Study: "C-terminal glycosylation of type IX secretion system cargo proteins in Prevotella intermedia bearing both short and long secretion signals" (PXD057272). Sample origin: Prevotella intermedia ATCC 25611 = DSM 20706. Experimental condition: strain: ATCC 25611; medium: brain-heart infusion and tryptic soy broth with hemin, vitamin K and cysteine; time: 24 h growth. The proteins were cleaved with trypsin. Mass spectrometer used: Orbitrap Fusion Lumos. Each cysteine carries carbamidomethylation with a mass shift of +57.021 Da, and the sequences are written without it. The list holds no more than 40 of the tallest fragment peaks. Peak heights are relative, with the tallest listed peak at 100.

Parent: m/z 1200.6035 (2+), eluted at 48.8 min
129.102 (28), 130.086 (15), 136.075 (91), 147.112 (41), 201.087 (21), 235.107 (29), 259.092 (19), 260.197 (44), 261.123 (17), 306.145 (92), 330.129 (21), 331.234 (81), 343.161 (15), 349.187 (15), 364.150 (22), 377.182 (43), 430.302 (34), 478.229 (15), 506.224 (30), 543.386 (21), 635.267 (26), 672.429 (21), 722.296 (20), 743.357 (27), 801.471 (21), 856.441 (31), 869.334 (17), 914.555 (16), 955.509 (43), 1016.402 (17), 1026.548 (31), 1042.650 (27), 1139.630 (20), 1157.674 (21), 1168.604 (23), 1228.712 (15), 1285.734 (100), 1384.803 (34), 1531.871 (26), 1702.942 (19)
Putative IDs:
1. AAYAEESM[Oxidation]FVGADKLEELVALK [very strong, 99%]
Theoretical neutral mass: 2399.1930 Da
Matched peaks:
y12: 1285.734
b3: 306.145
Y immonium: 136.075
y3: 331.234
y2: 260.197
b4: 377.182
y1: 147.112
y13: 1384.803
y4: 430.302
b5: 506.224
internal AY: 235.107
y1-H2O: 129.102
y9: 1042.650
b6: 635.267
y14: 1531.871
parent-CH4SO++: 1168.604
internal YAE: 364.150
y5: 543.386
y7: 801.471
internal AEE: 330.129
y6: 672.429
y10: 1157.674
internal AE: 201.087
b7: 722.296
internal EE: 259.092
b9: 1016.402
b8: 869.334
y8: 914.555
a4: 349.187
y1-NH3: 130.086
y11: 1228.712
internal VGAD: 343.161
a5: 478.229